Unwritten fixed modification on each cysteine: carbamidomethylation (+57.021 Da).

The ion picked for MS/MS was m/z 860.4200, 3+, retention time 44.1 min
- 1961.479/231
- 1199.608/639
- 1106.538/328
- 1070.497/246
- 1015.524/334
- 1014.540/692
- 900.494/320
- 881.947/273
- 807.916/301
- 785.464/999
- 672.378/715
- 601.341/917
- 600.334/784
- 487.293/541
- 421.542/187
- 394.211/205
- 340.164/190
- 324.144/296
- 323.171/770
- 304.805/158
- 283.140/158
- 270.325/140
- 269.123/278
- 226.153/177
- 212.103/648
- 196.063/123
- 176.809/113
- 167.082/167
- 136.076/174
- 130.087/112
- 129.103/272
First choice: VGPNATYN(deam)FSQSLNANDLANSRPK
Match probability: 65%
Alternative assignments: VGPNATYNFSQ(deam)SLNANDLANSRPK (prob. 20%)
Species: Homo sapiens; Observed mass: 2578.238 Da
Annotated peaks (best match):
y7	785.464
y5	601.341
y6	672.378
y9	1014.540
PN internal	212.103
y11	1199.608
y4	487.293
y20^2+	1106.538
y8	900.494
y15^2+	807.916
GPN internal	269.123
a2	129.103
GPNA internal	340.164
a3	226.153
Imm-Y	136.076
PNA internal	283.140
y1-NH3	130.087

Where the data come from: Species: Homo sapiens. Proteins were subjected to digestion with trypsin. Tandem mass spectra were obtained by HCD.